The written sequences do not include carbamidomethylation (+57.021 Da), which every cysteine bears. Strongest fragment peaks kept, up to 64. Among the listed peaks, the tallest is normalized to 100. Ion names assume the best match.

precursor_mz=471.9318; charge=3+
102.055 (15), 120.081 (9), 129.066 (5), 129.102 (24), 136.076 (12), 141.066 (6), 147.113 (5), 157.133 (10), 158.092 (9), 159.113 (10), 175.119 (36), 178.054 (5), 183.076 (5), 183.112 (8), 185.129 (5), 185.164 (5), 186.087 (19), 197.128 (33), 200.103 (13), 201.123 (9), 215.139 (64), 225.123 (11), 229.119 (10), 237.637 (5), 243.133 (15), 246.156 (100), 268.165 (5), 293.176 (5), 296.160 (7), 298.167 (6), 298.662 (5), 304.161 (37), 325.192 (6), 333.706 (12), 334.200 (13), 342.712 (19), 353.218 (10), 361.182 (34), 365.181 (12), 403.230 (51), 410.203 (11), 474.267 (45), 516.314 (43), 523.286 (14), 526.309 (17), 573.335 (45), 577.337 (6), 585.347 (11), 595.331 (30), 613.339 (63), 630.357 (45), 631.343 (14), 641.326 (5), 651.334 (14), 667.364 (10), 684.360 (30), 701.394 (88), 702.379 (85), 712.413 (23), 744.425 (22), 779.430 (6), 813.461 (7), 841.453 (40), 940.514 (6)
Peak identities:
  175.119 y1 +R
  246.156 y2 +A
  361.182 y3 +D
  474.267 y4 +L
  237.637 y4^2
  573.335 y5 +V
  702.379 y6 +E
  185.129 b2 +AL
  526.309 b5 +RGQ
  613.339 b6 +S
  712.413 b7 +V
  841.453 b8 +E
  940.514 b9 +V
  158.092 y1-NH3
  595.331 b6-H2O
  298.167 b6-H2O^2
  298.662 b6-NH3^2
  157.133 a2
  585.347 a6
  813.461 a8
  186.087 int GQ
  201.123 int VE-CO
  229.119 int VE
  102.055 imm(E)
Proposed peptide: ALRGQSVEVLDAR (confidence 99%)
Mods: none
Theoretical neutral mass: 1412.7736 Da
Bond coverage: 9 of 12
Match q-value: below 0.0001
Protein: Pyochelin synthetase PchF (pchF, Q9HWG4)
Residues: 832-844
Precursor neutral mass: 1412.774 Da
Residues the ladder does not order: A1-L2, R3-Q5

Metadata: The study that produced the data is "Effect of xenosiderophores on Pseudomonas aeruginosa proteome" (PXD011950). Sample: Pseudomonas aeruginosa PAO1. Proteins were subjected to digestion with trypsin. MS/MS acquired on Q Exactive.